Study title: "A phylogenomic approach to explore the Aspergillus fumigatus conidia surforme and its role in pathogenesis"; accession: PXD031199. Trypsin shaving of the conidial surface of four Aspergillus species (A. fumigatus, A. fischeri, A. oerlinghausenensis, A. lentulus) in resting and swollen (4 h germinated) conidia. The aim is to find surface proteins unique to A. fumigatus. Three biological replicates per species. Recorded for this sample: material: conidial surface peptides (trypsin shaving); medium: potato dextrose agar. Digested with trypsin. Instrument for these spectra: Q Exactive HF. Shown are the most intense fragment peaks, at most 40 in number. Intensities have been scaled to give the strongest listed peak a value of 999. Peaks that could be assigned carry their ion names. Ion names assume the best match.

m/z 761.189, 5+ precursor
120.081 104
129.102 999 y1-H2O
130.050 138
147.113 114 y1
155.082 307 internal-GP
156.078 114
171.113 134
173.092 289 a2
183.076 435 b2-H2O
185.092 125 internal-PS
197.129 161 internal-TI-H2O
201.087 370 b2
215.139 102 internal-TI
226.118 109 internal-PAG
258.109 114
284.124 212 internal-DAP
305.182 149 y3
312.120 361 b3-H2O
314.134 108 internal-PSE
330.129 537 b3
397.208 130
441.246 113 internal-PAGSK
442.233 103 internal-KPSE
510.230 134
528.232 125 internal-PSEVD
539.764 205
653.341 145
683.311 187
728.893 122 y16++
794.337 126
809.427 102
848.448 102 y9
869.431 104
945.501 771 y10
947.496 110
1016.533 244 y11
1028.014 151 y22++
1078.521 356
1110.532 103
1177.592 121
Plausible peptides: {"EAEIPPERETVGPDVKPSEVDAPAGSKAPSGANTISAK": "90%"}
Mods: none; Calculated monoisotopic mass: 3800.9068 Da; Share of listed intensity explained: 72%; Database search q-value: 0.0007; Source protein: Uncharacterized protein (ALT_0428, A0AAN4T6T0); Neutral mass: 3800.909 Da; Order not fixed by the main ion series: E1-A2, I4-K16, P17-A22, P23-K27, S30-I35, S36-A37